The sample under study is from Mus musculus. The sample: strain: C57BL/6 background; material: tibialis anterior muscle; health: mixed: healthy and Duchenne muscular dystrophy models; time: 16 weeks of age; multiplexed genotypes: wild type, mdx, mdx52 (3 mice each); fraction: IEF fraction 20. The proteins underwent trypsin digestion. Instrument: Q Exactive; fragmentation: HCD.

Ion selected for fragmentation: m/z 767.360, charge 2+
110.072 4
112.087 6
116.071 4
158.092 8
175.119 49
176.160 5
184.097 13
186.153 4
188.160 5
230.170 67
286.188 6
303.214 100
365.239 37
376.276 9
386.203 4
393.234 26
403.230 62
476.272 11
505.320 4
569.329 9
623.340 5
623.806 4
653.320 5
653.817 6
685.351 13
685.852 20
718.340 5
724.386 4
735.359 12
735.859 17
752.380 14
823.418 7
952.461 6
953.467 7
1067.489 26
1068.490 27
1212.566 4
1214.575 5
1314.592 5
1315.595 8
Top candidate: (+229.16)-YM(+15.99)FEAEDK(+100.02)R (confidence 85%)
Modified residues: a TMT 6/10/11-plex tag on the N-terminus, oxidation on M2 and succinylation on K8; Molecular formula: C64[13C]4H101N14[15N]O23S; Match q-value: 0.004; Source protein: Titin (Ttn, A2ASS6); Location: 13698-13706; Species: Mus musculus; Observed mass: 1532.705 Da; Residues the ladder does not order: M2-E4, A5-D7
Interpreted peaks:
- whole tag, 230.170
- y2, 403.230
- y1, 175.119
- a1, 365.239
- b7-64 iso1, 1068.490
- b7-64, 1067.489
- b1, 393.234
- prec-64^2 iso1, 735.859
- b4-64, 752.380
- prec-64^2, 735.359
- b2-64, 476.272
- y1-17, 158.092
- b5-64, 823.418
- b6-64, 952.461
- R-17 immonium, 112.087
- b3-64, 623.340
- y5, 718.340
- y2-17, 386.203